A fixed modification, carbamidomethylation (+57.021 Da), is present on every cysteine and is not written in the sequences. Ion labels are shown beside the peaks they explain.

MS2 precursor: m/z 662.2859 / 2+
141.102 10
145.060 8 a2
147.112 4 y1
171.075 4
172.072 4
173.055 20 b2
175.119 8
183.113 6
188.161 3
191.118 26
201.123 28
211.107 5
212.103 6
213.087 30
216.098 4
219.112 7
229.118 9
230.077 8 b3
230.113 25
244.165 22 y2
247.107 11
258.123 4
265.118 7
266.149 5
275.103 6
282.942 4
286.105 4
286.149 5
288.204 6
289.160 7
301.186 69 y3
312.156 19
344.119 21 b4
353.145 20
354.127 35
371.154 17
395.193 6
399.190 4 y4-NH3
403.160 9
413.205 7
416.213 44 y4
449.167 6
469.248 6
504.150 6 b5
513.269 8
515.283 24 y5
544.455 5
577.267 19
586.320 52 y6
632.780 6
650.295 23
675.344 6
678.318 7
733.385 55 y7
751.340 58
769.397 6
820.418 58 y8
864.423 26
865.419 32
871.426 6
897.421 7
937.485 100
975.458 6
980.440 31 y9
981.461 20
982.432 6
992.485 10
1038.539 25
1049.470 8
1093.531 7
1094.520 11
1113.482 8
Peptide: DGGNCSFAVDGPK (confidence 99%)
Bonds covered: 11 of 12
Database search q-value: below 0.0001

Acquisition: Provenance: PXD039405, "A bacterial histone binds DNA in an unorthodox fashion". Sample details: organism: Bdellovibrio bacteriovorus; material: cells; extract: whole cell extract; method: Q Exactive, HCD, 120 min gradient. Peptides were produced with trypsin as the protease. MS2 fragmentation method: HCD.